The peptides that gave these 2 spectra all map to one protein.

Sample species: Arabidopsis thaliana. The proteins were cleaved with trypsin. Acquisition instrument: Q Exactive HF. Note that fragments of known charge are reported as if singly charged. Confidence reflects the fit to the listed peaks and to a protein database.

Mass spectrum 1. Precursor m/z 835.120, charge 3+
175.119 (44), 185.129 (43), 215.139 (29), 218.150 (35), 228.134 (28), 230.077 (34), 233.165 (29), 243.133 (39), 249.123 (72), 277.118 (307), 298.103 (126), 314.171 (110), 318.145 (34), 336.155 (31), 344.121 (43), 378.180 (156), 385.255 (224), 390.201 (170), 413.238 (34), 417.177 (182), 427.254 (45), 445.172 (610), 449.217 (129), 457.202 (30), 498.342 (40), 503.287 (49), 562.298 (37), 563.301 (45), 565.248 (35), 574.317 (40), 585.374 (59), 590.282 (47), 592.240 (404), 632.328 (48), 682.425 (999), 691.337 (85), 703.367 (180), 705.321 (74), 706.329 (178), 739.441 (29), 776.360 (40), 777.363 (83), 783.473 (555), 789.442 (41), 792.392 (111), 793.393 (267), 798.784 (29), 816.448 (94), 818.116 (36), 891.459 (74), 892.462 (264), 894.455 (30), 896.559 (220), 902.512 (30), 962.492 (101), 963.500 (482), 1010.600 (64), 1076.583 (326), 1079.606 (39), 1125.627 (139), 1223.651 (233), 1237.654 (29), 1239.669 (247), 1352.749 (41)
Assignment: FEILEAITSFLNN(deam)NITPSLPLR, 95%
Fragment matches: y(6) = 682.425 | y(7) = 783.473 | b(2) = 277.118 | y(11) = 1239.669 | y(3) = 385.255 | y(8) = 896.559 | b(6) = 703.367 | b(3) = 390.201 | y(10) = 1125.627 | int. LEA = 314.171 | b(7) = 816.448 | a(2) = 249.123 | y(9) = 1010.600 | y(5) = 585.374 | b(4) = 503.287 | b(5) = 632.328 | int. ILEA = 427.254 | y(1) = 175.119 | int. AI = 185.129 | int. NN(deam)N = 344.121 | y(12) = 1352.749 | y(4) = 498.342 | int. EI = 243.133 | int. TSF-H2O = 318.145 | int. NN(deam) = 230.077 | int. TSF = 336.155 | int. LNN(deam)N = 457.202 | int. IT = 215.139 | int. LN = 228.134

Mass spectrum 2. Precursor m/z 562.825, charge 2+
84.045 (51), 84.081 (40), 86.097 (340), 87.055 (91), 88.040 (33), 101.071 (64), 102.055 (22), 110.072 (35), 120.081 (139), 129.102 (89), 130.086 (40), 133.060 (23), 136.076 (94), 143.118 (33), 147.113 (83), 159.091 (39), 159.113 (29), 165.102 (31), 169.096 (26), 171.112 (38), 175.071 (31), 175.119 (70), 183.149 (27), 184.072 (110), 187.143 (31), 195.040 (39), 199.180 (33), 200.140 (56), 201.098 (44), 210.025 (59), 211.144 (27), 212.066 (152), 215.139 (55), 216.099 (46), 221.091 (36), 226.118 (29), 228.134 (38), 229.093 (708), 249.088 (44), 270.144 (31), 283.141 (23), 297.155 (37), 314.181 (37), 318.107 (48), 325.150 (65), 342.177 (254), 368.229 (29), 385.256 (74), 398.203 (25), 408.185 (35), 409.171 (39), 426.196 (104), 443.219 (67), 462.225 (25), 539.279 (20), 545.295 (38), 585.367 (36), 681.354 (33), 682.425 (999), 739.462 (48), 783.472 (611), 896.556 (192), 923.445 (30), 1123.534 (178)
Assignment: NNITPSLPLR, 99%
Fragment matches: y(6) = 682.425 | b(2) = 229.093 | y(7) = 783.472 | immonium L/I = 86.097 | b(3) = 342.177 | y(8) = 896.556 | b(2)-NH3 = 212.066 | b(4)-NH3 = 426.196 | a(1) = 87.055 | y(3) = 385.256 | y(1) = 175.119 | b(3)-NH3 = 325.150 | int. NI-CO = 200.140 | int. IT = 215.139 | a(2) = 201.098 | int. NI = 228.134 | a(3) = 314.181 | y(5) = 585.367 | int. IT-CO = 187.143 | y(3)-NH3 = 368.229 | int. LP = 211.144 | int. LP-CO = 183.149

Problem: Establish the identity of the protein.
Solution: Phenylalanine ammonia-lyase 1 (PAL1, P35510).

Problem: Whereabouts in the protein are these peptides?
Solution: FEILEAITSFLNNNITPSLPLR (185-206), NNITPSLPLR (197-206).

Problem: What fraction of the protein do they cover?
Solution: Covered: 22 of 725 residues = 3%.